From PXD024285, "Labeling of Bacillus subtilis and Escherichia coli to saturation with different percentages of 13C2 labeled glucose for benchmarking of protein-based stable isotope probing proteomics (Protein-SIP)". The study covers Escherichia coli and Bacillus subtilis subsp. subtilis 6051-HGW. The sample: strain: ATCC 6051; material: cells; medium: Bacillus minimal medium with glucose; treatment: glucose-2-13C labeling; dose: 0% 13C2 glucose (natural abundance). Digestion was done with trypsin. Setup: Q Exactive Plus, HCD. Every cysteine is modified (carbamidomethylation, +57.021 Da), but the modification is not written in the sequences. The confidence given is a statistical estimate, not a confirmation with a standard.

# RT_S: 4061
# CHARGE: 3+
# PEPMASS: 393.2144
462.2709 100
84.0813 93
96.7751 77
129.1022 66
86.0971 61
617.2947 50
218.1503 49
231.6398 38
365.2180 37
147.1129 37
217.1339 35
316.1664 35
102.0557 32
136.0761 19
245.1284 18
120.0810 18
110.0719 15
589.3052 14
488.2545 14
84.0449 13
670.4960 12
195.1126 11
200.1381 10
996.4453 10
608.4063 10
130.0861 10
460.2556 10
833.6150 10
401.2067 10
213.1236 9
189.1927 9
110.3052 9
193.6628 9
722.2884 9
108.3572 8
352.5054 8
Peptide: KIDMEVPFAK (0.99)
Calculated monoisotopic mass: 1176.6213 Da | Matched intensity: 76% | Cleavages seen: 6 of 9 | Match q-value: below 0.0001 | Order not shown by the fragments: K1-M4
Fragment matches:
- 84.04: imm E-18
- 84.08: imm K-17
- 86.10: imm L/I
- 102.06: imm E
- 120.08: imm F
- 129.10: y1-18
- 130.09: y1-17
- 147.11: y1
- 200.14: y2-18
- 217.13: PF-28 internal
- 218.15: y2
- 231.64: y4(2+)
- 245.13: PF internal
- 316.17: PFA internal
- 365.22: y3
- 460.26: a4
- 462.27: y4
- 488.25: b4
- 589.31: a5
- 617.29: b5